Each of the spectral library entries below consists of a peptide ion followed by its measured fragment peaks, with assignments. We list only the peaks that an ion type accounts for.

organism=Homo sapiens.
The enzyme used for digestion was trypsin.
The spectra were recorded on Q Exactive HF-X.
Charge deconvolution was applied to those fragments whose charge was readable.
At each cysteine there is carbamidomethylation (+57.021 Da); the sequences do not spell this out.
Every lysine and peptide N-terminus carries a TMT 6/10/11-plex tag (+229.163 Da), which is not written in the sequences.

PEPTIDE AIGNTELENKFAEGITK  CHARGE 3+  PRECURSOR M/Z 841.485
120.0808: 6 = imm. F
230.1702: 100 = intact tag
273.2123: 18 = a1
301.2070: 40 = b1
376.2756: 32 = y1
386.2966: 6 = a2
414.2912: 21 = b2
471.3135: 5 = b3
477.3231: 21 = y2
585.3559: 8 = b4
647.4298: 29 = y4
776.4716: 18 = y5
815.4443: 13 = b6
847.5101: 16 = y6
928.5309: 7 = b7
994.5768: 17 = y7
1057.5732: 8 = b8
1465.8804: 14 = y9
1500.8790: 9 = a10
1528.8759: 22 = b10
1708.0092: 10 = y11
1876.0273: 16 = b13
1938.0966: 5 = y13
P(correct): 0.99

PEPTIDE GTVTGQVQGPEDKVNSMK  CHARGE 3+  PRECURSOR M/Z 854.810
230.1702: 64 = intact tag
360.2452: 8 = a2
376.2747: 21 = y1
388.2390: 18 = b2
487.3070: 28 = b3
507.3195: 7 = y2
588.3559: 17 = b4
645.3790: 7 = b5
708.3923: 21 = y4
773.4359: 52 = b6
807.4631: 9 = y5
872.5066: 24 = b7
1000.5650: 23 = b8
1038.5656: 18 = y15^2
1057.5861: 14 = b9
1164.7178: 100 = y6
1279.7467: 14 = y7
1398.7072: 26 = b12
1505.8427: 33 = y9
1562.8615: 43 = y10
1673.9027: 14 = y11-NH3
1755.9672: 17 = b13
1975.0673: 19 = y14
P(correct): 0.99

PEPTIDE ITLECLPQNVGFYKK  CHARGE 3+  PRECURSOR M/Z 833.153
102.0550: 4 = imm. E
120.0809: 5 = imm. F
133.0432: 8 = imm. C(cam)
136.0759: 5 = imm. Y
215.1393: 4 = internal-TL
226.1189: 13 = internal-PQ
230.1704: 69 = intact tag
315.2595: 14 = a1
340.1617: 15 = internal-PQN
343.2543: 20 = b1
376.2760: 22 = y1
444.3023: 15 = b2
557.3865: 13 = b3
686.4301: 29 = b4
733.5336: 6 = y2
818.4661: 10 = a5
846.4607: 46 = b5
896.5991: 13 = y3
931.5500: 10 = a6
959.5447: 38 = b6
1043.6722: 10 = y4
1100.6887: 45 = y5
1199.7567: 14 = y6
1298.7004: 3 = b9
1313.8007: 17 = y7
1424.8256: 3 = y8-NH3
1441.8599: 4 = y8
1521.8846: 5 = y9-NH3
1538.9116: 61 = y9
1651.9960: 5 = y10
1812.0253: 4 = y11
2155.2000: 4 = y14
2497.4453: 100 = prec
P(correct): 0.99

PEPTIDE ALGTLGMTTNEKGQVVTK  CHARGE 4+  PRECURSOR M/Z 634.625
101.0708: 16 = imm. Q
104.0527: 29 = imm. M
230.1700: 88 = intact tag
301.2068: 11 = b1
376.2755: 53 = y1
414.2911: 12 = b2
471.3139: 18 = b3
477.3232: 75 = y2
554.3499: 14 = b4-H2O
572.3605: 59 = b4
576.3922: 51 = y3
675.4605: 19 = y4
685.4447: 29 = b5
742.4666: 100 = b6
873.5128: 24 = b7
974.5518: 11 = b8
1217.8019: 28 = y7
1346.8424: 17 = y8
1460.8835: 22 = y9
1561.9310: 24 = y10
1662.9799: 17 = y11
1833.0311: 10 = y13-H2O
1861.0237: 12 = b14
2535.4741: 48 = prec
P(correct): 0.99